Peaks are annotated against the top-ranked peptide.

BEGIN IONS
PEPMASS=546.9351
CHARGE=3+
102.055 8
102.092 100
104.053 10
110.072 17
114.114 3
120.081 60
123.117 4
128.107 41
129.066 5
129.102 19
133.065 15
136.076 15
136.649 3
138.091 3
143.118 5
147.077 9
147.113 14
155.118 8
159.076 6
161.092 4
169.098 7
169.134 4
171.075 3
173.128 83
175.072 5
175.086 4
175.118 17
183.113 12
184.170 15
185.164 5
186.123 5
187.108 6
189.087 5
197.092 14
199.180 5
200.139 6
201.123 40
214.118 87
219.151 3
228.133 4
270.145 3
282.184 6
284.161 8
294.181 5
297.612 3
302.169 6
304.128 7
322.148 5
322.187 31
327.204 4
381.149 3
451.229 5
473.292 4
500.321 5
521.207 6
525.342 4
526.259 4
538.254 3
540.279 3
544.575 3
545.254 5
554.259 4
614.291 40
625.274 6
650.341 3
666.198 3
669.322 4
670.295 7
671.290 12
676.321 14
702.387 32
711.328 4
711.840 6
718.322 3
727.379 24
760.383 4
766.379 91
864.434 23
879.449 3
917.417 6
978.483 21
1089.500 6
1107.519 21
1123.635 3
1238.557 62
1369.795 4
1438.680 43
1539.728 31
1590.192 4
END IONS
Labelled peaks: 102.055 imm E; 104.053 imm M; 110.072 imm H; 120.081 imm F; 136.076 imm Y; 161.092 internal TS-CO; 171.075 internal TS-H2O; 173.128 a2; 175.118 y1; 183.113 b2-H2O; 189.087 internal TS; 201.123 b2; 270.145 b3-H2O; 284.161 internal TSL-H2O; 302.169 internal TSL; 322.187 y2; 381.149 internal ENH; 451.229 y3; 545.254 y8-H2O++; 554.259 y8++; 614.291 y4; 676.321 y10++; 711.328 y11-NH3++; 727.379 y5; 864.434 y6; 978.483 y7; 1089.500 y8-H2O; 1107.519 y8; 1238.557 y9; 1438.680 y11; 1539.728 y12
Interpretation: VTSLMENHLYEFR [very high]
Theoretical neutral mass: 1637.7872 Da; Precursor mass error: -2.3 ppm; Share of listed intensity explained: 49%; Species: Danio rerio; Neutral mass: 1637.783 Da

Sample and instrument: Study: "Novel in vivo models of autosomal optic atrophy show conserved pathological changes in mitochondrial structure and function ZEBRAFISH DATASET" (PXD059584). Sample species: Danio rerio. Sample conditions: material: larval heads. Cleaved with trypsin. MS/MS acquired on Q Exactive. Note that fragments of known charge are reported as if singly charged.